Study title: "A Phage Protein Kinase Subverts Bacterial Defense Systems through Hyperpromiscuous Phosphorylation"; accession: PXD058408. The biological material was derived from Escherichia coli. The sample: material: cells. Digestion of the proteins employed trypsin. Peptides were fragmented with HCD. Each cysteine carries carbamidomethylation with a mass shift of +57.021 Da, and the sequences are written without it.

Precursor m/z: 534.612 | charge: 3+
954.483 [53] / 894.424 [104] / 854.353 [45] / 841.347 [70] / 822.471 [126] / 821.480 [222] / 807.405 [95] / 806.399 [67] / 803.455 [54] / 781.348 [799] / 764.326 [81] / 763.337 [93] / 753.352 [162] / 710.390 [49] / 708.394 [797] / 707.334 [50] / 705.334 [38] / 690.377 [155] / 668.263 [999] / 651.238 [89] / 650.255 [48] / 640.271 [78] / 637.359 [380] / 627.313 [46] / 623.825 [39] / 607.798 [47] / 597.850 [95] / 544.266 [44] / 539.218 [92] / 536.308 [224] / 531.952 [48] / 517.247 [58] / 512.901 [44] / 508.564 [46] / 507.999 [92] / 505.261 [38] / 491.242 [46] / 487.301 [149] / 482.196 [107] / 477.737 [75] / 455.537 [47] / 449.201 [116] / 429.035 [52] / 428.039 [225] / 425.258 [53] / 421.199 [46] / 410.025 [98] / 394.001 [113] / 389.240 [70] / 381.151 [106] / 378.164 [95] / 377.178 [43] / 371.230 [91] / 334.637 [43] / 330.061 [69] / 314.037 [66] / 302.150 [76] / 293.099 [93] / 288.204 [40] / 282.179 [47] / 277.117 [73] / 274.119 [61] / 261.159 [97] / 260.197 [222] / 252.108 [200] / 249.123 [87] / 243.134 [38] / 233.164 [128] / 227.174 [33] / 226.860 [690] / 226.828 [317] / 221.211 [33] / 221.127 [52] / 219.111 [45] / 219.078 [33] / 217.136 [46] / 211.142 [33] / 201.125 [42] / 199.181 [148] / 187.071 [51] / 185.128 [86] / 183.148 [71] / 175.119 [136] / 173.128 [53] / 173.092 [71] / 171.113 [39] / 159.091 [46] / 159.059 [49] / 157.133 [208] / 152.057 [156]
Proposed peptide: NHETGELLATFELK (confidence 99%)
Molecular formula: C71H112N18O24
Calculated monoisotopic mass: 1600.8097 Da
Matched intensity: 58%
Bonds covered: 11 of 13
Observed mass: 1600.814 Da
Fragment assignments: 260.197 = y(2)+; 389.240 = y(3)+; 536.308 = y(4)+; 637.359 = y(5)+; 708.394 = y(6)+; 821.480 = y(7)+; 252.108 = b(2)+; 381.151 = b(3)+; 482.196 = b(4)+; 539.218 = b(5)+; 668.263 = b(6)+; 334.637 = b(6)++; 781.348 = b(7)+; 894.424 = b(8)+; 371.230 = y(3)-H2O+; 690.377 = y(6)-H2O+; 803.455 = y(7)-H2O+; 650.255 = b(6)-H2O+; 651.238 = b(6)-NH3+; 763.337 = b(7)-H2O+; 764.326 = b(7)-NH3+; 640.271 = a(6)+; 753.352 = a(7)+; 157.133 = internal LA-CO; 173.092 = internal AT; 185.128 = internal LA; 187.071 = internal GE; 199.181 = internal LL-CO; 221.127 = internal TF-CO; 227.174 = internal LL; 243.134 = internal EL; 249.123 = internal TF; 277.117 = internal FE; 378.164 = internal TFE; 449.201 = internal ATFE